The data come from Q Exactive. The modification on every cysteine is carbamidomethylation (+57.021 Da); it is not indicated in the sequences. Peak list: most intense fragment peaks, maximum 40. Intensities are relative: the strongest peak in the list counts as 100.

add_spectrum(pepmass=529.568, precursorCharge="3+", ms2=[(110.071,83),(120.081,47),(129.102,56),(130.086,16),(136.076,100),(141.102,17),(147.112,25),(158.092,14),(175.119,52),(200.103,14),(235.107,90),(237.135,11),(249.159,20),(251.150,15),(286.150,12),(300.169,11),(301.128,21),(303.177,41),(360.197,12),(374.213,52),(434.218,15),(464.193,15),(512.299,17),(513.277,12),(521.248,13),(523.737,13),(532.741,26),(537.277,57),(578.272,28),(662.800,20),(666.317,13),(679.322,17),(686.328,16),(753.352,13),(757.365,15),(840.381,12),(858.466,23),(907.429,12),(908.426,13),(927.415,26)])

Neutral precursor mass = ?
First m/z − 1.00728, then × 3: 1585.682 Da.

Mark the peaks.
136.076: Y immonium, 235.107: a2+, 110.071: H immonium, 537.277: y4+, 374.213: y3+, 175.119: y1+, 120.081: F immonium, 303.177: y2+, 927.415: y8+, 532.741: y9++, 662.800: y11++, 251.150: internal-LH, 200.103: internal-AQ, 158.092: y1-NH3+, 753.352: y6+, 666.317: y5+, 523.737: y9-H2O++, 840.381: y7+, 286.150: y2-NH3+

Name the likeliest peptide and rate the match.
DFM[Oxidation]LHSSSEYAQR 99%

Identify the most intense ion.
Identity of m/z 136.076: Y immonium - the immonium ion of tyrosine.

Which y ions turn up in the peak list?
y1, y2, y3, y4, y5, y6, y7, y8, y9 and y11.